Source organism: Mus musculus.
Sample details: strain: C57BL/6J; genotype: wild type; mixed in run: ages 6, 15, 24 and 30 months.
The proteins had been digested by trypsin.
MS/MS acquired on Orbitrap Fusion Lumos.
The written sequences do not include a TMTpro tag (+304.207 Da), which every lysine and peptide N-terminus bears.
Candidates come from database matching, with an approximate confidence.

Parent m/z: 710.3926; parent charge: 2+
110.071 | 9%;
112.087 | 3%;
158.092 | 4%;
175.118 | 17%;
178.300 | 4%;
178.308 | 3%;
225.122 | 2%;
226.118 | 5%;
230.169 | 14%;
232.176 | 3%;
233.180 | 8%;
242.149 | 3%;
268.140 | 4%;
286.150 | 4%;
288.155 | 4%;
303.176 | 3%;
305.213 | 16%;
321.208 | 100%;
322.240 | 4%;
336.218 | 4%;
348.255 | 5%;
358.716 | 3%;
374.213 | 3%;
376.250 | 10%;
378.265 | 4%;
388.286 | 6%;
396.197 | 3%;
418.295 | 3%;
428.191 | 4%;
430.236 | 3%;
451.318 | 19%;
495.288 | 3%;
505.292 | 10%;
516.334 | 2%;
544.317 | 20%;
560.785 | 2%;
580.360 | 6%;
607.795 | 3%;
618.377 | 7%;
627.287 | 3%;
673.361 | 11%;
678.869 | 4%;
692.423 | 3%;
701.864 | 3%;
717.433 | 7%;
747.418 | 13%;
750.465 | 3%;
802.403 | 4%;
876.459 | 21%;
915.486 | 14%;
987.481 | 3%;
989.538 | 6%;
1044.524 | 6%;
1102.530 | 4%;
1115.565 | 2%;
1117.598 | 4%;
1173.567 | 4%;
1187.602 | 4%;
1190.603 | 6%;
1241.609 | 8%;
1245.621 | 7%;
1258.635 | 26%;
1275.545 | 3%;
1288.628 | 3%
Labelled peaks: 112.087 (imm R-NH3), 158.092 (y1-NH3), 175.118 (y1), 286.150 (y2-NH3), 303.176 (y2), 305.213 (intact tag), 348.255 (a1), 376.250 (b1), 505.292 (b2), 544.317 (y4), 618.377 (b3), 673.361 (y5), 747.418 (b4), 802.403 (y6), 876.459 (b5), 915.486 (y7), 989.538 (b6), 1044.524 (y8), 1117.598 (b7)
Leading candidate: AEIEELQQR (confidence 99%)
Elemental formula: C54[13C]7H103N15[15N]2O21; Theoretical neutral mass: 1418.7690 Da; Precursor mass error: +1.2 ppm; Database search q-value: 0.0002; Protein: Transcription factor E2F4 (E2f4, Q8R0K9); Observed mass: 1418.771 Da; Residues the ladder does not order: none